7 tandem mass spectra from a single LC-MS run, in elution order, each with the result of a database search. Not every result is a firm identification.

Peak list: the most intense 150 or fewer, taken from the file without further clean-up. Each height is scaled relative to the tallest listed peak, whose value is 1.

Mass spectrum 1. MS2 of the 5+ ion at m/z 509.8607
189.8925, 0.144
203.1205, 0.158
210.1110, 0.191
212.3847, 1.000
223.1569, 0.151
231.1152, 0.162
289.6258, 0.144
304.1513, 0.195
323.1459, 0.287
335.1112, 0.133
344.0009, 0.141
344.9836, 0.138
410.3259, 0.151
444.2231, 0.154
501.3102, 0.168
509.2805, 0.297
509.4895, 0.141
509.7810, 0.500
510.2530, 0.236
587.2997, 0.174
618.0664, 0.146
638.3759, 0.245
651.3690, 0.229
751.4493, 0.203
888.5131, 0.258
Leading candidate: MVVNEGADGGQSVYHIHLHVLGGR, probability 0.90
Share of listed intensity explained: 27%; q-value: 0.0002; From protein: Adenosine 5'-monophosphoramidase HINT1 (Hint1, P70349)
Identified fragments: a2 203.1205 | b2 231.1152 | b4 444.2231 | y5 501.3102 | y6 638.3759 | y11(2+) 651.3690 | y7 751.4493 | y8 888.5131

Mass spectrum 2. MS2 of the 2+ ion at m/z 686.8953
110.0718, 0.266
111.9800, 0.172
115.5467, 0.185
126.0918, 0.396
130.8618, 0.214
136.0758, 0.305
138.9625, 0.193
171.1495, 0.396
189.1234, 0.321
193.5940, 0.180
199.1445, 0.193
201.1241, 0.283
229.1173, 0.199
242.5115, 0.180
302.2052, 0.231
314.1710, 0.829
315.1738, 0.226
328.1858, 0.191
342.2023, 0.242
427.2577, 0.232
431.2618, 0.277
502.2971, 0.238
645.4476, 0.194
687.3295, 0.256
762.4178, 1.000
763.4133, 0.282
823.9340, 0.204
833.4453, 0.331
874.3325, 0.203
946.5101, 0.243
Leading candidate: VVDLLAPYAK(ac)GGK, probability 0.55 or VVDLLAPYAKGGK(ac), probability 0.40
The peaks do not settle the modification site.
From protein: ATP synthase F(1) complex catalytic subunit beta, mitochondrial (Atp5f1b, P56480)
Identified fragments, assuming the first: imm K(ac)-17 126.0918 | imm Y 136.0758 | a2 171.1495 | b2 199.1445 | DL-28 internal 201.1241 | DL internal 229.1173 | b3 314.1710 | b3+i 315.1738 | VDL internal 328.1858 | DLL internal 342.2023 | b4 427.2577 | y4 431.2618 | y5 502.2971 | y7 762.4178 | y8 833.4453

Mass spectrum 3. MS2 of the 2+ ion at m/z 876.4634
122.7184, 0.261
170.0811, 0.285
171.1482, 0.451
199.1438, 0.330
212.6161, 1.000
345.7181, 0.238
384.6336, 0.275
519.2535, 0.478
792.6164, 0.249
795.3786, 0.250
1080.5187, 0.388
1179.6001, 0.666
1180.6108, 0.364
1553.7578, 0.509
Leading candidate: VVSSSIVDK(ac)YIGESAR, probability 0.90
Share of listed intensity explained: 55%; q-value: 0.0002; From protein: 26S proteasome regulatory subunit 10B (Psmc6, P62334)
Identified fragments: a2 171.1482 | b2 199.1438 | y5 519.2535 | y9 1080.5187 | y10 1179.6001 | y10+i 1180.6108 | y14 1553.7578

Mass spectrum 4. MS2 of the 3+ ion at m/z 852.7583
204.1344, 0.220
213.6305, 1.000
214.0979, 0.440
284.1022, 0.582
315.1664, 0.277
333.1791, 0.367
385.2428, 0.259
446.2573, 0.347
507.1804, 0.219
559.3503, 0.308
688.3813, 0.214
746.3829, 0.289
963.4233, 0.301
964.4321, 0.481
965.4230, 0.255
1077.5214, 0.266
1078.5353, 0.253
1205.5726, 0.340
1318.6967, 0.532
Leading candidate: WNTEDK(ac)VSHVSTGGGASLELLEGK, probability 0.90
Share of listed intensity explained: 46%; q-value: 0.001; From protein: Phosphoglycerate kinase 1 (Pgk1, P09411)
Identified fragments: y2 204.1344 | b2-17 284.1022 | y3-18 315.1664 | y3 333.1791 | y4 446.2573 | y5 559.3503 | y6 688.3813 | b23(2+) 1205.5726 | y14 1318.6967

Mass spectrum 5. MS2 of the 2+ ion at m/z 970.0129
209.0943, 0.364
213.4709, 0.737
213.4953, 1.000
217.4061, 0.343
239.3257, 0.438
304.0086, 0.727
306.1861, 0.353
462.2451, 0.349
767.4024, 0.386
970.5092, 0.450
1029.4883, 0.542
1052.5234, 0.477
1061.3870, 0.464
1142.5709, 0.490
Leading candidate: DKLNNLVLFDK(ac)ATYDK, probability 0.45 or DKLNNLVLFDKATYDK(ac), probability 0.15 or another sequence or form, probability 0.40
The peaks do not settle the modification site.
Identified fragments, assuming the first: y6 767.4024 | y8 1029.4883 | y9 1142.5709

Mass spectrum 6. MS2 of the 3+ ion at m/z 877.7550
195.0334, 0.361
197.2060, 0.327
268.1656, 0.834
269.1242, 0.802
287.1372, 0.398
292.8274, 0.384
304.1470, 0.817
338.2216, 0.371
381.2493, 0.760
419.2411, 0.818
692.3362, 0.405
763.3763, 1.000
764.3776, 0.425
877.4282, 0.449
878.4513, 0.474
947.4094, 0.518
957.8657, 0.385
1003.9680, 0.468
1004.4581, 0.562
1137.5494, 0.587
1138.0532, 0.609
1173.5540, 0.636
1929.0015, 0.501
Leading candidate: GTQAPK(ac)LAENFC(cam)VC(cam)HLATGDMLR, probability 0.90
Share of listed intensity explained: 64%; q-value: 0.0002; From protein: Adenylate kinase 2, mitochondrial (Ak2, Q9WTP6)
Identified fragments: PK(ac) internal 268.1656 | b3-18 269.1242 | b3 287.1372 | PK(ac)L internal 381.2493 | y3 419.2411 | y6 692.3362 | y7 763.3763 | y7+i 764.3776 | y16(2+) 947.4094 | y17(2+) 1003.9680 | y19(2+) 1137.5494 | y19(2+)+i 1138.0532 | y10 1173.5540

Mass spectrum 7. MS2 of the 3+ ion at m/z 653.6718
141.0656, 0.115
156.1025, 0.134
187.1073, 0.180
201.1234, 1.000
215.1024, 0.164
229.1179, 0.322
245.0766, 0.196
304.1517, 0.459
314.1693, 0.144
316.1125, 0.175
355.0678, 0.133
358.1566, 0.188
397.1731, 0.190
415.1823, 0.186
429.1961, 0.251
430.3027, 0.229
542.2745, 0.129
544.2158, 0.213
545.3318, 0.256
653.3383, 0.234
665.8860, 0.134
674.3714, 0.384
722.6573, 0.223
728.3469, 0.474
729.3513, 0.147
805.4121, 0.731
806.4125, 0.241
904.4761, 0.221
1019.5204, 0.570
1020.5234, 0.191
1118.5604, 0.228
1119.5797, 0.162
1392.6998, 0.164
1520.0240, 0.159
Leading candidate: DLADELALVDVMEDK(ac)LK, probability 0.98
Share of listed intensity explained: 62%; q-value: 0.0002; From protein: L-lactate dehydrogenase A chain (Ldha, P06151)
Identified fragments: VD-28 internal 187.1073 | a2 201.1234 | VD internal 215.1024 | b2 229.1179 | DE internal 245.0766 | ELA internal 314.1693 | ADE internal 316.1125 | b4-18 397.1731 | b4 415.1823 | LADE internal 429.1961 | y3 430.3027 | y4 545.3318 | y5 674.3714 | b7 728.3469 | b7+i 729.3513 | y6 805.4121 | y6+i 806.4125 | y7 904.4761

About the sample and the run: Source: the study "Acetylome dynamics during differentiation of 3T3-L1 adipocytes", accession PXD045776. The sample originates from Mus musculus. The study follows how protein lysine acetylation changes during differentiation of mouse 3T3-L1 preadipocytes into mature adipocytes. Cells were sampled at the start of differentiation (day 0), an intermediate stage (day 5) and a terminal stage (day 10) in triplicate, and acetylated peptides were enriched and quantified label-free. Urea lysis, reduction, alkylation, trypsin digestion; acetyl-lysine peptide immunoaffinity enrichment (PTMScan kit); label-free nano-LC (C18, 170 min gradient) on Q Exactive HF, positive mode, data-dependent top 10 acquisition. Recorded for this sample: strain: 3T3-L1; material: differentiating adipocyte cells; extract: acetyl-lysine peptide immunoaffinity enrichment. The digest was prepared with trypsin. The spectra were recorded on Q Exactive HF.